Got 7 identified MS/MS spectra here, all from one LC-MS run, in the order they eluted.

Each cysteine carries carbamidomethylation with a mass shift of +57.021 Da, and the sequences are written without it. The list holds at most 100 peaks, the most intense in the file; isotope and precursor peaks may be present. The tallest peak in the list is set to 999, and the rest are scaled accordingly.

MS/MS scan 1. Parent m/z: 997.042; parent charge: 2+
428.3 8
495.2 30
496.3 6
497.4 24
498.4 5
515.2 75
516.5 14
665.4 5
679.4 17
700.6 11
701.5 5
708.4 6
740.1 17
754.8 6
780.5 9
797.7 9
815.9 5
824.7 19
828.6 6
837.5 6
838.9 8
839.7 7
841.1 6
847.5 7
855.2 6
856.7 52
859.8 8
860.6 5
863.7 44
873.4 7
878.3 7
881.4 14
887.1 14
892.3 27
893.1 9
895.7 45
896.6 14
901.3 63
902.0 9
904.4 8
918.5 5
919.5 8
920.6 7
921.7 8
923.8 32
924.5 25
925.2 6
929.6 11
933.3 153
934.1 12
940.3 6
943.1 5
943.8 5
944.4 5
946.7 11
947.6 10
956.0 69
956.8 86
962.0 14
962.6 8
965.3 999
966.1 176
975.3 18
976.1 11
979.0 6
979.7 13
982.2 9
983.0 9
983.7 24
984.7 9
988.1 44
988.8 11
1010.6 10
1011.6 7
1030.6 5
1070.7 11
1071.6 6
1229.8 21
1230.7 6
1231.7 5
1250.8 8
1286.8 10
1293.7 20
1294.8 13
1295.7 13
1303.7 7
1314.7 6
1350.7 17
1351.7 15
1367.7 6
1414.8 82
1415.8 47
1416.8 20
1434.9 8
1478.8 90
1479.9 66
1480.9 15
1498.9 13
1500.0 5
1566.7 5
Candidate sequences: {"APIGRPSPM[+15.9949]SPWGKPTLGK": 0.99}
Annotation:
b(5)	495.2
b(5) isotope	496.3
y(5)-H2O	497.4
y(5)-H2O isotope	498.4
y(5)	515.2
y(16)++	856.7
y(9)	983.7
y(9) isotope	984.7
prec-H2O++	988.1
b(14)	1478.8
b(14) isotope	1479.9

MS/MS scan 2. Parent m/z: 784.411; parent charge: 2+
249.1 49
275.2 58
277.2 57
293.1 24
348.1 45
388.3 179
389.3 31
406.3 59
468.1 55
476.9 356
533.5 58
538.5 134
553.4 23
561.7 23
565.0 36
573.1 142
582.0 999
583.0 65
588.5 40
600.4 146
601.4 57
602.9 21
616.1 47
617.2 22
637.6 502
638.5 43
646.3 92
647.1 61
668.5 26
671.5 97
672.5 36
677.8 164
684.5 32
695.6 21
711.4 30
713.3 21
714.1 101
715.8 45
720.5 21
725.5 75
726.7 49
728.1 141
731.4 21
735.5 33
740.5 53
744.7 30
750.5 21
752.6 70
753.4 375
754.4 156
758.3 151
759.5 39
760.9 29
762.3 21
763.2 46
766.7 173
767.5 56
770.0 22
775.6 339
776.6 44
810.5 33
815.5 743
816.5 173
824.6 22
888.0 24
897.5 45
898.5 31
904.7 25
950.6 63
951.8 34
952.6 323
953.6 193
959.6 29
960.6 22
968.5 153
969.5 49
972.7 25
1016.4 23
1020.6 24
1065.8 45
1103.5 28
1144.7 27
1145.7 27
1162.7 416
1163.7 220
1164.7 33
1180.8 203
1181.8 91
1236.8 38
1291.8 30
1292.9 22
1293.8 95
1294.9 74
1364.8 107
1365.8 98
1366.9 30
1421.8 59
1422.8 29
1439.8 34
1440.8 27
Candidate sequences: {"LYEPIHGSAPDIAGK": 0.99}
Annotation:
a(2)	249.1
y(3)	275.2
b(2)	277.2
y(4)	388.3
y(4) isotope	389.3
b(3)	406.3
y(10)++	476.9
y(12)-H2O++	573.1
y(12)++	582.0
a(5)	588.5
y(6)	600.4
y(6) isotope	601.4
y(13)-H2O++	637.6
y(13)++	646.3
y(7)	671.5
y(7) isotope	672.5
a(6)	725.5
y(14)++	728.1
b(6)-H2O	735.5
y(8)-H2O	740.5
b(6)	753.4
b(6) isotope	754.4
y(8)	758.3
y(8) isotope	759.5
prec-H2O++	775.6
b(7)	810.5
y(9)	815.5
y(9) isotope	816.5
b(8)	897.5
b(8) isotope	898.5
b(9)-H2O	950.6
b(9)-H2O isotope	951.8
y(10)	952.6
y(10) isotope	953.6
b(9)	968.5
b(9) isotope	969.5
y(12)-H2O	1144.7
y(12)-NH3	1145.7
y(12)	1162.7
y(12) isotope	1163.7
b(11)	1180.8
b(11) isotope	1181.8
b(12)	1293.8
b(12) isotope	1294.9
b(13)	1364.8
b(13) isotope	1365.8
b(14)	1421.8
b(14) isotope	1422.8

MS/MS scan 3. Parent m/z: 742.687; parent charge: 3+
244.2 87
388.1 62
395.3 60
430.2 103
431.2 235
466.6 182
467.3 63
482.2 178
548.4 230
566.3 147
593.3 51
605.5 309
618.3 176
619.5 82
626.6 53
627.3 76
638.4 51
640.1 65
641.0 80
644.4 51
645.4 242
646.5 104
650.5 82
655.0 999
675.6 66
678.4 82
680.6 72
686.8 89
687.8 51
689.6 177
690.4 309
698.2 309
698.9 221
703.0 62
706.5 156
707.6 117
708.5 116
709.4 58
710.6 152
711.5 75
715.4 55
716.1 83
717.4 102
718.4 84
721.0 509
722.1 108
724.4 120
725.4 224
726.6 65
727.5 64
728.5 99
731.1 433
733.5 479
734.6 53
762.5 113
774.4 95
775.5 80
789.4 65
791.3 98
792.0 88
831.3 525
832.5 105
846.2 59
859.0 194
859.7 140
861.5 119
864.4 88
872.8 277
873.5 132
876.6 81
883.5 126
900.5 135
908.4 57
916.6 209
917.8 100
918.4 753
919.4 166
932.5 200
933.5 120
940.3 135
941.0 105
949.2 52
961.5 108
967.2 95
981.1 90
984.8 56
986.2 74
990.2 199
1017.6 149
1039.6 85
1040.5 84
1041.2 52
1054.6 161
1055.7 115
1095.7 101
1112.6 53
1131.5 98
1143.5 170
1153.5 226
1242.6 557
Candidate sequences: {"NHTNVPVVAYNVSGEYSM[+15.9949]TK": 0.99}
Annotation:
y(3)	395.3
b(8)++	431.2
b(4)	467.3
y(4)	482.2
b(10)++ or b(5)-H2O	548.4
b(5) or y(10)++	566.3
b(11)++	605.5
y(5)-H2O	627.3
y(5)	645.4
y(5) isotope	646.5
b(12)++	655.0
b(13)++	698.2
b(7)	762.5
y(6)	774.4
b(15)++	791.3
y(7)	831.3
b(8)	861.5
b(16)++	872.8
b(17)++	916.6
y(8)	918.4
y(8) isotope	919.4
b(9)	932.5
b(9) isotope	933.5
b(18)-H2O++	981.1
b(18)++	990.2
y(9)	1017.6
b(10)	1095.7
y(10)	1131.5

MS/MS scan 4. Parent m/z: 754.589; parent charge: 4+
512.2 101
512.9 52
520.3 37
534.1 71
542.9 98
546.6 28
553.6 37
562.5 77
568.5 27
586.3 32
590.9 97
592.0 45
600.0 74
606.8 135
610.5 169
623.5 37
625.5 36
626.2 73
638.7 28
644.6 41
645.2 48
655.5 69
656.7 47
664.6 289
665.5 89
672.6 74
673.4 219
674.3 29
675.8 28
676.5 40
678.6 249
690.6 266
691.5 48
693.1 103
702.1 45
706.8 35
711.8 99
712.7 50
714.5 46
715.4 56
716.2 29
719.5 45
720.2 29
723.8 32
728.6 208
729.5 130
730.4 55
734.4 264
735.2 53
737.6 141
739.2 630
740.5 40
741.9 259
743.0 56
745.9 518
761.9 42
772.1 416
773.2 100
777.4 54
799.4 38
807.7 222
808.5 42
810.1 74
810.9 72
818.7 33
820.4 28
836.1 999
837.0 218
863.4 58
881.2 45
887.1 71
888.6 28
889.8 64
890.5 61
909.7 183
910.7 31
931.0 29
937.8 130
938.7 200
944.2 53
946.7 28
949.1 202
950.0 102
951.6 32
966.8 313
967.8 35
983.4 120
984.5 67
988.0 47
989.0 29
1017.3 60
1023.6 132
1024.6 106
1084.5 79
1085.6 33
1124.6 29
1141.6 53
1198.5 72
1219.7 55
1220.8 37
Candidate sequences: {"AFDHDEGPNTGGM[+15.9949]GAYCPVPHISDDVLK": 0.99}
Annotation:
b(10)++	542.9
b(5)	586.3
y(16)+++	606.8
y(11)++	610.5
b(13)++	673.4
y(19)+++	678.6
y(12)++	690.6
b(6)	715.4
b(6) isotope	716.2
b(15)++	737.6
b(7) or y(13)++	772.1
y(14)++	807.7
y(15)++	836.1
y(16)++	909.7
y(17)++	937.8
y(18)++	966.8
b(9)	983.4
b(9) isotope	984.5
y(9)	1023.6
y(9) isotope	1024.6
b(10)	1084.5
b(10) isotope	1085.6
b(11)	1141.6
b(12)	1198.5
y(11)	1219.7
y(11) isotope	1220.8

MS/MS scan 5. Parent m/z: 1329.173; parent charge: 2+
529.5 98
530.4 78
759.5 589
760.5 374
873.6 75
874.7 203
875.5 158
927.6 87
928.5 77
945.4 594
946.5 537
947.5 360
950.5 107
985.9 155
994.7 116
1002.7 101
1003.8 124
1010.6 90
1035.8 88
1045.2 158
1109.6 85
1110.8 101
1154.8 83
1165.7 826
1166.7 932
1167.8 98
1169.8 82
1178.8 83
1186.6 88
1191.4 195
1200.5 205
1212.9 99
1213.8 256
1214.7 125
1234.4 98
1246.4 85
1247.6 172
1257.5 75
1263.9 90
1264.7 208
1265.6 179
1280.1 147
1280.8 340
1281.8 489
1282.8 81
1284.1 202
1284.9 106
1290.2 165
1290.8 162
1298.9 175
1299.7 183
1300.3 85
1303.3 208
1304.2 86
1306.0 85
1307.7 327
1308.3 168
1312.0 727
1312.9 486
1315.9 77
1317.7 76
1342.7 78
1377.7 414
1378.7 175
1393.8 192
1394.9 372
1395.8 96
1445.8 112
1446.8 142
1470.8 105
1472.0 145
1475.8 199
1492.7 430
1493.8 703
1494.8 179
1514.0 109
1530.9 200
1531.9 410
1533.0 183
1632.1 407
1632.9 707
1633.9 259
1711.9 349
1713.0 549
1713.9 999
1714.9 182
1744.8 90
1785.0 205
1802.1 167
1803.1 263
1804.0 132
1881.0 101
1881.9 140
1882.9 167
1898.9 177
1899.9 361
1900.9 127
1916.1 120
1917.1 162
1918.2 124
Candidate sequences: {"VCYFTANGITHIDYKDTELLKR": 0.99}
Annotation:
y(4)	529.5
y(6)	759.5
y(6) isotope	760.5
y(7)	874.7
y(8)	1002.7
y(9)	1165.7
b(11)-NH3	1247.6
b(11)	1264.7
b(11) isotope	1265.6
y(10)	1280.8
b(12)	1377.7
b(12) isotope	1378.7
y(11)	1393.8
b(13)-NH3	1475.8
b(13)	1492.7
y(12)	1530.9
y(15)-NH3	1785.0
y(15)	1802.1
b(16)-H2O	1881.0
b(16)-NH3	1881.9
b(16)-NH3 isotope	1882.9
b(16)	1898.9
y(16)	1916.1
y(16) isotope	1917.1

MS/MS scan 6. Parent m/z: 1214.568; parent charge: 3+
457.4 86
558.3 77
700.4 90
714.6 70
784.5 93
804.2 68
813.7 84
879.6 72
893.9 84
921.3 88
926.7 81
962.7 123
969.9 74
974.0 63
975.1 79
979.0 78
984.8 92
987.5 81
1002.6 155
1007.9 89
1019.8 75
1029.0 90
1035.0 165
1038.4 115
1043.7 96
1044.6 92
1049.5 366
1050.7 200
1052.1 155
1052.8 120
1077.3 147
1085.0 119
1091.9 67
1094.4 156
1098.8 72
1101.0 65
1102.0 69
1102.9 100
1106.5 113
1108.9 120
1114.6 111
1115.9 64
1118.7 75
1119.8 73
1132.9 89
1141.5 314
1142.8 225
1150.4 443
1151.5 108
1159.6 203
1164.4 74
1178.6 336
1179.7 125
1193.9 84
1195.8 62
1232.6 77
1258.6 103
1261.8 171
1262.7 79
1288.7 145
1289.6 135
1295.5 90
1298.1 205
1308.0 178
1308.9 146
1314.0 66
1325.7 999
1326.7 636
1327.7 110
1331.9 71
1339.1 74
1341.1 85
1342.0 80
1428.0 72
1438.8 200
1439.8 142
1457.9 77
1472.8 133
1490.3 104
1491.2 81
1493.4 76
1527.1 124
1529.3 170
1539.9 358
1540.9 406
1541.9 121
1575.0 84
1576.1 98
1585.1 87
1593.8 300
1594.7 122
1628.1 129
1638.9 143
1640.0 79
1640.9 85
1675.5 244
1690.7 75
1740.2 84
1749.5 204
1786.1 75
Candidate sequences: {"IKNENANAATALTDVTTQFVTIFESM[+15.9949]DNEYM[+15.9949]K": 0.99}
Annotation:
y(3)	457.4
y(5)	700.4
b(14)++	714.6
b(7)	784.5
y(14)++	893.9
b(9)	926.7
y(7)	962.7
b(19)++	1002.6
y(8)	1049.5
y(8) isotope	1050.7
b(20)++	1052.1
b(11)	1098.8
b(21)++	1102.9
b(22)-H2O++	1150.4
b(22)++	1159.6
y(9)	1178.6
y(9) isotope	1179.7
y(10)	1325.7
y(10) isotope	1326.7
b(25)-H2O++	1331.9
b(25)++	1341.1
b(14)	1428.0
y(11)	1438.8
y(11) isotope	1439.8
b(15)	1527.1
y(12)	1539.9
y(12) isotope	1540.9
b(16)	1628.1
y(13)	1638.9
y(13) isotope	1640.0
y(14)	1786.1

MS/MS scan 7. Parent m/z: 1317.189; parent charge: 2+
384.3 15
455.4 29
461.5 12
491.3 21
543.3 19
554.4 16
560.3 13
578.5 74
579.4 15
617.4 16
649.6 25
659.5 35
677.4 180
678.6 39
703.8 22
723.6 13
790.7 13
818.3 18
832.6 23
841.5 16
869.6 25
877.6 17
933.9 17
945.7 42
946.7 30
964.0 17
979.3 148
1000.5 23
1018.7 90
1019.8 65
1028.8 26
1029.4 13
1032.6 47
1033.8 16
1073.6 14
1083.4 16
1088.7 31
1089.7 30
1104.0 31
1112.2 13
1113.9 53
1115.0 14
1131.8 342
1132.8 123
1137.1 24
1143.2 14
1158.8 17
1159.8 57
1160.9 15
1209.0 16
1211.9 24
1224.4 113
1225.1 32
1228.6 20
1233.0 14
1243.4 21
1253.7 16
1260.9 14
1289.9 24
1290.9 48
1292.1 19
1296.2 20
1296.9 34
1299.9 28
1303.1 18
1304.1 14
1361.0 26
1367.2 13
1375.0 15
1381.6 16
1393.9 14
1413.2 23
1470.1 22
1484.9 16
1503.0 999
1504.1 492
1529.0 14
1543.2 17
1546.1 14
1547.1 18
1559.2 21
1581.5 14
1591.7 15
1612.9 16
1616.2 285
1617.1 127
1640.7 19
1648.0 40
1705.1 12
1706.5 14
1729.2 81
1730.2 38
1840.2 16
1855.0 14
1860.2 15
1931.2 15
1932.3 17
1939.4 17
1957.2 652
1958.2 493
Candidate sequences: {"VSPFFVPMLIPDMATGQVSIDLGAK": 0.99}
Annotation:
b(5)	578.5
b(5) isotope	579.4
a(6)	649.6
b(6)-H2O	659.5
b(6)	677.4
b(6) isotope	678.6
y(19)++	979.3
b(9)	1018.7
b(9) isotope	1019.8
y(20)++	1028.8
y(11)	1088.7
b(10)-H2O	1113.9
b(10)-H2O isotope	1115.0
b(10)	1131.8
b(10) isotope	1132.8
y(12)	1159.8
y(12) isotope	1160.9
b(11)-NH3	1211.9
y(23)++	1224.4
y(13)	1290.9
y(13) isotope	1292.1
y(15)	1503.0
y(15) isotope	1504.1
y(16)	1616.2
y(16) isotope	1617.1
y(17)	1729.2
y(17) isotope	1730.2
y(19)	1957.2
y(19) isotope	1958.2

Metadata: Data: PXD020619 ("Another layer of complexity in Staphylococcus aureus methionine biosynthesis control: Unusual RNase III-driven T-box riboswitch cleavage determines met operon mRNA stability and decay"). Organism of origin: Staphylococcus aureus subsp. aureus str. Newman. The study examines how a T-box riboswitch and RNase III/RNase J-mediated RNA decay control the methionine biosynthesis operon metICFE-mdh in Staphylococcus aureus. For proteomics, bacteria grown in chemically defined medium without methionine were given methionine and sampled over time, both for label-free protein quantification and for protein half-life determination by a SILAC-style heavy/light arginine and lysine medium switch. Sample details: strain: Newman; material: cells; medium: chemically defined medium without methionine; treatment: methionine addition after methionine deprivation; dose: 10 mM methionine; time: 60 min after methionine addition; method: Orbitrap Elite, label-free. Digestion was done with trypsin. The fragments were produced by CID. MS2 resolution: low (0.5 m/z tolerance).